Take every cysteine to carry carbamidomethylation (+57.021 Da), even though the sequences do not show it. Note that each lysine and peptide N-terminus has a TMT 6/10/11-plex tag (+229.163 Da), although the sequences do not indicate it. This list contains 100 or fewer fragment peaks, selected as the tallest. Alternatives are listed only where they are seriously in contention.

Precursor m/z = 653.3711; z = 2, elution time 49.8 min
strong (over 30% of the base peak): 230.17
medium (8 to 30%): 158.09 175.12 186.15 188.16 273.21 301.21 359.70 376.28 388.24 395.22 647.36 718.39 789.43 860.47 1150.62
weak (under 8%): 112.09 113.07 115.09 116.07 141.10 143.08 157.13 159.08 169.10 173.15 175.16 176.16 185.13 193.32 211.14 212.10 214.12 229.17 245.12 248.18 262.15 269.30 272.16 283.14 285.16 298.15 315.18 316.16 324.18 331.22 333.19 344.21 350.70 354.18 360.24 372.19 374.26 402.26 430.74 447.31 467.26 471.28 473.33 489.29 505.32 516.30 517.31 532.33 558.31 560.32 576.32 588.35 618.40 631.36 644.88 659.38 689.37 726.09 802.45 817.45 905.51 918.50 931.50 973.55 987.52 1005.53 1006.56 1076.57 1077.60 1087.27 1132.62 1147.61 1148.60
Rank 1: ASTSAAAALASR, confident
Modifications: only the fixed ones
Chemical formula: C51[13C]4H97N16[15N]O19
Calculated monoisotopic mass: 1304.7251 Da
Intensity explained: 59%
Bond coverage: 11 of 11
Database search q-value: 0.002
Protein match: Glycine cleavage system P protein (EHUX00137_LOCUS7302, A0A7S3W3A5)
Cleavage: one end was not made by the enzyme
Residues whose order the peaks leave open: none
Assignments:
- 230.17: tag ion
- 301.21: b1
- 175.12: y1
- 273.21: a1
- 647.36: b5
- 860.47: b8
- 718.39: b6
- 158.09: y1-NH3
- 789.43: b7
- 388.24: b2
- 1005.53: y11
- 316.16: y3-NH3
- 315.18: y3-H2O
- 576.32: b4
- 245.12: y2-NH3
- 817.45: y9
- 262.15: y2
- 918.50: y10
- 558.31: b4-H2O
- 360.24: a2
- 112.09: imm(R-NH3)
- 489.29: b3
- 973.55: b9
- 214.12: internal AAA
- 987.52: y11-H2O
- 471.28: b3-H2O
- 333.19: y3
- 588.35: y6
- 659.38: y7
- 285.16: internal AAAA
- 517.31: y5
- 272.16: internal LAS

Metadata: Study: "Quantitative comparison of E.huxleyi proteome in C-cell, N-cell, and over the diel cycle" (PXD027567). Sample: Emiliania huxleyi. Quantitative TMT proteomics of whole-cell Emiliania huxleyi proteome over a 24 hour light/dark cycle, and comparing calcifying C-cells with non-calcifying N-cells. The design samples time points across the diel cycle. Enzymatic digestion was performed using trypsin. Instrument and fragmentation method: Q Exactive HF, HCD.